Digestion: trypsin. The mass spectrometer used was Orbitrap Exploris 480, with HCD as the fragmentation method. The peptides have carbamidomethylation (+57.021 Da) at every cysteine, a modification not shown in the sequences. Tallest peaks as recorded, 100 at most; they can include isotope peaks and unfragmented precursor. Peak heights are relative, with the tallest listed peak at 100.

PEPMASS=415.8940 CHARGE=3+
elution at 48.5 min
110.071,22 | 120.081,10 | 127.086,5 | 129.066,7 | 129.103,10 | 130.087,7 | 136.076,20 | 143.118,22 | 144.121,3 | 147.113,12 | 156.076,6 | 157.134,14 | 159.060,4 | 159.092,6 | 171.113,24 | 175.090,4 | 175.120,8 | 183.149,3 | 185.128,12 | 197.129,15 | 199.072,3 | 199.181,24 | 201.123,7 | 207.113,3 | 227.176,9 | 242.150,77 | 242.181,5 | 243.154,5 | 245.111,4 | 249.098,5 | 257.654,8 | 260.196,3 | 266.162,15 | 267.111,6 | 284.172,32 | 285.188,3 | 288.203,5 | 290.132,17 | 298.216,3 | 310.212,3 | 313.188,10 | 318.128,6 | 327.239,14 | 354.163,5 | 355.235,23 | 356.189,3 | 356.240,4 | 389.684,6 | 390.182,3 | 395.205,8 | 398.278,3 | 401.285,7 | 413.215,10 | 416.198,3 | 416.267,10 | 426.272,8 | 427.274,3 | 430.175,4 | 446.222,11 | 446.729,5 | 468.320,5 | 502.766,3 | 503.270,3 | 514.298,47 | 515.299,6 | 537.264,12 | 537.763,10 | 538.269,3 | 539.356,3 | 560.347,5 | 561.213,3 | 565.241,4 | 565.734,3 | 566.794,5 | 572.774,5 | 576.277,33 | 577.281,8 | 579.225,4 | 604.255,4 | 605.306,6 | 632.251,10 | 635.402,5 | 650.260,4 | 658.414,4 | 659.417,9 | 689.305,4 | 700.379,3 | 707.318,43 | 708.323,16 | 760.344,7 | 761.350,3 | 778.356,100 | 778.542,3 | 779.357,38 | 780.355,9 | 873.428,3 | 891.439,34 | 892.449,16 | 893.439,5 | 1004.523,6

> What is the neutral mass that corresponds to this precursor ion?
1244.660 Da, found by subtracting 1.00728 from the m/z and multiplying the difference by 3.

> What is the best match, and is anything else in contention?
LGALIAMYEHK
Conf.: almost certain

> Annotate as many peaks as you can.
147.113 (y1); 284.172 (y2); 413.215 (y3); 207.113 (y3++); 576.277 (y4); 707.318 (y5); 354.163 (y5++); 778.356 (y6); 389.684 (y6++); 891.439 (y7); 446.222 (y7++); 1004.523 (y8); 502.766 (y8++); 566.794 (y10++); 171.113 (b2); 242.150 (b3); 355.235 (b4); 468.320 (b5); 539.356 (b6); 129.103 (y1-H2O); 130.087 (y1-NH3); 266.162 (y2-H2O); 395.205 (y3-H2O); 689.305 (y5-H2O); 760.344 (y6-H2O); 873.428 (y7-H2O); 143.118 (a2); 327.239 (a4); 129.066 (internal GA); 157.134 (internal AL-CO); 185.128 (internal AL); 199.181 (internal LI-CO); 227.176 (internal LI); 249.098 (internal EH-H2O); 267.111 (internal EH); 298.216 (internal ALI); 430.175 (internal YEH); 561.213 (internal MYEH); 110.071 (imm(H)); 136.076 (imm(Y)); 144.121 (a2 iso1); 243.154 (b3 iso1); 356.240 (b4 iso1); 390.182 (y6++ iso1); 503.270 (y8++ iso1); 577.281 (y4 iso1); 708.323 (y5 iso1); 761.350 (y6-H2O iso1); 779.357 (y6 iso1); 780.355 (y6 iso2); 892.449 (y7 iso1)

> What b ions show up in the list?
b2, b3, b4, b5 and b6.

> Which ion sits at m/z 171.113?
The annotation at m/z 171.113 is b2, which stands for the first 2 residues (LG), charge 1+.

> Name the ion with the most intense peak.
The peak at m/z 778.356 is the ion y6, which here means the last 6 residues (AMYEHK), charge 1+.